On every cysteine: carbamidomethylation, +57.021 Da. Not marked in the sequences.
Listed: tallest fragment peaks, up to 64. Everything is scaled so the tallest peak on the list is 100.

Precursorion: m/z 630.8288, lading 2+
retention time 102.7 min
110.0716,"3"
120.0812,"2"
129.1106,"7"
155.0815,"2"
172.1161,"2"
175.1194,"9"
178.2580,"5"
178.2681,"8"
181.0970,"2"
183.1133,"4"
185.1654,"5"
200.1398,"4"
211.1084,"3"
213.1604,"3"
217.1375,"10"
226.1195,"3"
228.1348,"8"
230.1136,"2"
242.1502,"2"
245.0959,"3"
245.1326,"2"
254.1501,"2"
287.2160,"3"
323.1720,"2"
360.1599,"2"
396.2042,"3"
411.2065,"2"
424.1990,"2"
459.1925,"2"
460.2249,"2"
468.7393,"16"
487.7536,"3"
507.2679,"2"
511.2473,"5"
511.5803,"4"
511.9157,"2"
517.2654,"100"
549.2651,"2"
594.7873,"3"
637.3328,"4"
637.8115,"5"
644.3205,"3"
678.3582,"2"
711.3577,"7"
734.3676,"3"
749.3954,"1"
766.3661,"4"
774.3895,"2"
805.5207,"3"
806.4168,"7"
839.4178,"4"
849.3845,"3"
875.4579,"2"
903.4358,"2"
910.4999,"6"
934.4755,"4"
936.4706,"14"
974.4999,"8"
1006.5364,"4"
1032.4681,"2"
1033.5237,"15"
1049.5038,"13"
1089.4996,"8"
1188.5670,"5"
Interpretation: LNPPQGFGFQR
Estimated confidence: 0.99
Lower-ranked matches: none in contention
Monoisotopic mass: 1259.6411 Da; Precursor mass error: +1.5 ppm; Share of listed intensity explained: 51%; Organism: Rhizobium etli; Measured neutral mass: 1259.643 Da; Order not shown by the fragments: L1-N2, G6-F7, G8-Q10
Ions assigned:
| m/z | ion |
|---|---|
| 120.0812 | imm F |
| 175.1194 | y1 |
| 200.1398 | a2 |
| 211.1084 | b2-17 |
| 226.1195 | internal PQ |
| 228.1348 | b2 |
| 323.1720 | internal PPQ |
| 460.2249 | y8-17(2+) |
| 468.7393 | y8(2+) |
| 507.2679 | y4 |
| 517.2654 | y9(2+) |
| 711.3577 | y6 |
| 839.4178 | y7 |
| 936.4706 | y8 |
| 1033.5237 | y9 |
Likely co-fragmented peptide: MLDPM(ox)VVGEEHYEVAR, charge 3, m/z 630.96; its peaks: b2 245.1326, b3 360.1599, y5 637.3328, y6 774.3895, y7 903.4358, y9 1089.4996, y10 1188.5670

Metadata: Species: Rhizobium etli CFN 42. Experimental condition: strain: CFN42; material: free-living cells; setting: free-living culture; time: 6 h growth; medium: minimal medium with ammonium chloride and succinate. Digestion protease: trypsin. Instrument and fragmentation method: LTQ, HCD.